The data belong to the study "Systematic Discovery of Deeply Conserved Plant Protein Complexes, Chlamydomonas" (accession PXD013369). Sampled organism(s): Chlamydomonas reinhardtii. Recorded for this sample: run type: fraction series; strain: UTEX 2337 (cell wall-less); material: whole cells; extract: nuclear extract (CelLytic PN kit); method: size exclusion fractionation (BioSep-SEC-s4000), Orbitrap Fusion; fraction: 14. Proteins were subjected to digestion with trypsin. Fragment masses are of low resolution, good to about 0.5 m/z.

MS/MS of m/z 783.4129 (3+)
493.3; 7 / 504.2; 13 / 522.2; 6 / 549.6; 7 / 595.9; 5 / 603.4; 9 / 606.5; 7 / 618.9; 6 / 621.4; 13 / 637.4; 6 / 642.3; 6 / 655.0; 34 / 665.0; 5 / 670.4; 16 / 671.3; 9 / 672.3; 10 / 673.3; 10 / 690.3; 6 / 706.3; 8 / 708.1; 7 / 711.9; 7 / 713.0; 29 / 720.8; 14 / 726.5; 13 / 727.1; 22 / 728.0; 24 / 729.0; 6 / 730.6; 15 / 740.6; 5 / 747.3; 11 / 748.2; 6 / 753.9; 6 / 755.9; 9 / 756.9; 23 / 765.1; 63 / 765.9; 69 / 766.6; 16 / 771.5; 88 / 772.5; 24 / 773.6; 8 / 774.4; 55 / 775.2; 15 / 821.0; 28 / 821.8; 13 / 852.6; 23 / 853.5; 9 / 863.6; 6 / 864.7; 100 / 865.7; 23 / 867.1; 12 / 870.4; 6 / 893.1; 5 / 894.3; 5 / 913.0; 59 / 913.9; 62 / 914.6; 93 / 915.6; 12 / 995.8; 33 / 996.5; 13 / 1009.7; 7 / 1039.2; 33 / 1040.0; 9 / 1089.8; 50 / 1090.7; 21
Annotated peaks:
m/z 870.4: y8
m/z 493.3: y9^2 +D
m/z 606.5: y11^2 +LL
m/z 670.4: y13^2 +GA
m/z 728.0: y14^2 +D
m/z 771.5: y15^2 +S
m/z 821.0: y16^2 +V
m/z 864.7: y17^2 +S
m/z 913.9: y18^2 +V
m/z 995.8: y19^2 +Y
m/z 1039.2: y20^2 +S
m/z 1089.8: y21^2 +T
m/z 522.2: b5
m/z 621.4: b6 +V
m/z 504.2: b5-H2O
m/z 603.4: b6-H2O
m/z 690.3: b7-H2O
Hits:
- AVTSYVSVSDGALLDRPTAAAQR (0.99)
Modifications: none | Elemental formula: C100H166N30O35 | Theoretical neutral mass: 2347.2132 Da | Intensity explained: 37% | Cleavages seen: 12 of 22 | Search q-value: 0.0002 | Protein match: SAP domain-containing protein (CHLRE_13g607500v5, A0A2K3D1K3) | Residues: 355-377 | Species: Chlamydomonas reinhardtii | Precursor neutral mass: 2347.217 Da | Residues whose order the peaks leave open: A1-V2, G11-A12, R16-R23